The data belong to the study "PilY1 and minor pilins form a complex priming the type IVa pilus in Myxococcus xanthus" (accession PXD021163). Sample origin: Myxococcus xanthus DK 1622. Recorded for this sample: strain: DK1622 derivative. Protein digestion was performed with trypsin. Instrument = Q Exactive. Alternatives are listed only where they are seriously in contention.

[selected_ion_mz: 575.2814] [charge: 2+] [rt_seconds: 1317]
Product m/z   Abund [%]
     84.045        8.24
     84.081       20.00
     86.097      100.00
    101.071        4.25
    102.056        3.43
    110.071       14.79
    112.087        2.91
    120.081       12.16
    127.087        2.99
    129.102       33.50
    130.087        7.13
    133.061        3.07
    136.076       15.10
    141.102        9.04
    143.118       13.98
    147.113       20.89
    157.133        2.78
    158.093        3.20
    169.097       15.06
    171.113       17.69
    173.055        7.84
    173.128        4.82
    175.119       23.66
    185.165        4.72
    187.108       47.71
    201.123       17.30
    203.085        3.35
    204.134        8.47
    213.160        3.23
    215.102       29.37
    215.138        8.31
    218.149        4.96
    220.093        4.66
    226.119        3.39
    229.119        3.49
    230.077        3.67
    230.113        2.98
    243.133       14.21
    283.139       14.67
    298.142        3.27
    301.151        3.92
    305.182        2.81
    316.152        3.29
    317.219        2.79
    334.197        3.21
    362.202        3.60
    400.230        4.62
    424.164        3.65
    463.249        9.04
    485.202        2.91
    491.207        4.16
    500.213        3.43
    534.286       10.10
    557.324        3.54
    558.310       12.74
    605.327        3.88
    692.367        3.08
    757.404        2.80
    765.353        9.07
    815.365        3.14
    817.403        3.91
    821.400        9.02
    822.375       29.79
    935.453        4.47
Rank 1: DVIGC[Carbamidomethyl]AATGTGK [0.99]
Modified residues: carbamidomethylation on C5 | Chemical formula: C46H80N14O18S | Precursor error: -1.2 ppm | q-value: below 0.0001 | Observed mass: 1148.548 Da
Annotated peaks:
86.10 immonium L/I
187.11 a2+
129.10 y1-H2O+
822.38 y9+
215.10 b2+
147.11 y1+
84.08 immonium K-NH3
171.11 internal-IG
143.12 internal-IG-CO
534.29 y6+
765.35 y8+
463.25 y5+
204.13 y2+
130.09 y1-NH3+
185.17 internal-VI-CO
935.45 y10+
301.15 internal-AATG
605.33 y7+
362.20 y4+
213.16 internal-VI
230.11 internal-ATG
305.18 y3+